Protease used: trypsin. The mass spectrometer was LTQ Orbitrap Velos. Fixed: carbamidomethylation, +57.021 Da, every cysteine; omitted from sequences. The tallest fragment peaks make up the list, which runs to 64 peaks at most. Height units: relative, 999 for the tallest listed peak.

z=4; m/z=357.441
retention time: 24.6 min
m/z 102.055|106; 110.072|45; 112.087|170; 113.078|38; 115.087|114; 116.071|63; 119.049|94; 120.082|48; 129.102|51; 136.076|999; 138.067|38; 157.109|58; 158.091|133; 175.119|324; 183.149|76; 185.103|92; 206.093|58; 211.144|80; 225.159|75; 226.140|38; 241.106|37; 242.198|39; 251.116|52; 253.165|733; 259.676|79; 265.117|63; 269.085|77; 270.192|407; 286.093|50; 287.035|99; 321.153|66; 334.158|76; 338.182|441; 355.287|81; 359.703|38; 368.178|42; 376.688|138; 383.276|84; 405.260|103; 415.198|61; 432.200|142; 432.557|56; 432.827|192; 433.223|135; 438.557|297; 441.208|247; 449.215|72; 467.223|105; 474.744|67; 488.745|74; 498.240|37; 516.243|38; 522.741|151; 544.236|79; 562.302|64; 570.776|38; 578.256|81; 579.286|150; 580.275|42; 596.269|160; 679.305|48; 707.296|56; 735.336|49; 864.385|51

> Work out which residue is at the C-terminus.
Arginine [R].

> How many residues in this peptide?
Number of residues: 10.

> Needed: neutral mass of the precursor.
Mass (neutral) 1425.735 Da, computed as (m/z − 1.00728) × 4.

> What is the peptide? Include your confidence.
IRLYEREEYR
Probability correct: 0.99

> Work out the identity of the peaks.
175.12: y1 +R
338.18: y2 +Y
467.22: y3 +E
596.27: y4 +E
376.69: y5^2 +R
441.21: y6^2 +E
522.74: y7^2 +Y
579.29: y8^2 +L
438.56: y9^3 +R
270.19: b2 +IR
383.28: b3 +L
157.11: y1-18
158.09: y1-17
321.15: y2-17
449.22: y3-18
578.26: y4-18
735.34: y5-17
368.18: y5-17^2
864.39: y6-17
432.20: y6-18^2
253.17: b2-17
242.20: a2
544.24: internal EREE
102.06: Imm-E
112.09: Imm-R-17
136.08: Imm-Y